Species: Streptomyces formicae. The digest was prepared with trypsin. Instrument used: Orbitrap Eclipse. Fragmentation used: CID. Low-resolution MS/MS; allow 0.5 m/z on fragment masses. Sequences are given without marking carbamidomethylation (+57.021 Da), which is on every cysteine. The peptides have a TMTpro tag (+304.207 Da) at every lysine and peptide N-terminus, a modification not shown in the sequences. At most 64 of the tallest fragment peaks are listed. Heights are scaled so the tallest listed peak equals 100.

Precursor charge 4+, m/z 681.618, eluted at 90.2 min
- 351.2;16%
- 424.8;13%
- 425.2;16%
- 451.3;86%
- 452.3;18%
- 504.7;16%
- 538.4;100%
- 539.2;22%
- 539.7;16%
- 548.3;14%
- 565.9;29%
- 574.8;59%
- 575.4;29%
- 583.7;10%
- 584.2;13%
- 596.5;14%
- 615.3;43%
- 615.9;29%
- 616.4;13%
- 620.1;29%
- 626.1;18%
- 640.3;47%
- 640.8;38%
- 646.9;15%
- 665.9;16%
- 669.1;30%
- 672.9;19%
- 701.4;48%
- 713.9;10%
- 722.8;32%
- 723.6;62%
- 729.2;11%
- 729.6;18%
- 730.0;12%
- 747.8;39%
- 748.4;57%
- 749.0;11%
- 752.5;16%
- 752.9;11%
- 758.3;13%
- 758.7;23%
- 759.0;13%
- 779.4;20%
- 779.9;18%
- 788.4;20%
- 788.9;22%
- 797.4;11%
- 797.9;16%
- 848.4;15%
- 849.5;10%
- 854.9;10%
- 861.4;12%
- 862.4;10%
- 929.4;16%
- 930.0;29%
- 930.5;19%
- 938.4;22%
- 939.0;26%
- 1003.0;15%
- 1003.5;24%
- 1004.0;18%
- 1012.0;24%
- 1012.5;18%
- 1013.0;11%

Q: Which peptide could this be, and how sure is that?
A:
1. AIEQDFSAINTVNPAFYSK (prob. 99%)

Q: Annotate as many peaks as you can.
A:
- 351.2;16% [unassigned]
- 424.8;13% [unassigned]
- 425.2;16% [unassigned]
- 451.3;86% [y1]
- 452.3;18% [y1 M+1]
- 504.7;16% [unassigned]
- 538.4;100% [y2]
- 539.2;22% [y2 M+1]
- 539.7;16% [unassigned]
- 548.3;14% [unassigned]
- 565.9;29% [unassigned]
- 574.8;59% [unassigned]
- 575.4;29% [unassigned]
- 583.7;10% [unassigned]
- 584.2;13% [unassigned]
- 596.5;14% [unassigned]
- 615.3;43% [y8 2+]
- 615.9;29% [unassigned]
- 616.4;13% [unassigned]
- 620.1;29% [unassigned]
- 626.1;18% [unassigned]
- 640.3;47% [b9 2+]
- 640.8;38% [unassigned]
- 646.9;15% [unassigned]
- 665.9;16% [y9 2+]
- 669.1;30% [unassigned]
- 672.9;19% [unassigned]
- 701.4;48% [y3]
- 713.9;10% [unassigned]
- 722.8;32% [y10 2+]
- 723.6;62% [unassigned]
- 729.2;11% [unassigned]
- 729.6;18% [unassigned]
- 730.0;12% [unassigned]
- 747.8;39% [unassigned]
- 748.4;57% [b11 2+]
- 749.0;11% [unassigned]
- 752.5;16% [unassigned]
- 752.9;11% [unassigned]
- 758.3;13% [unassigned]
- 758.7;23% [unassigned]
- 759.0;13% [unassigned]
- 779.4;20% [y11 2+]
- 779.9;18% [unassigned]
- 788.4;20% [unassigned]
- 788.9;22% [unassigned]
- 797.4;11% [b12 2+]
- 797.9;16% [unassigned]
- 848.4;15% [y4]
- 849.5;10% [unassigned]
- 854.9;10% [unassigned]
- 861.4;12% [b5]
- 862.4;10% [unassigned]
- 929.4;16% [unassigned]
- 930.0;29% [unassigned]
- 930.5;19% [unassigned]
- 938.4;22% [b15 2+]
- 939.0;26% [unassigned]
- 1003.0;15% [unassigned]
- 1003.5;24% [unassigned]
- 1004.0;18% [unassigned]
- 1012.0;24% [b16 2+]
- 1012.5;18% [unassigned]
- 1013.0;11% [unassigned]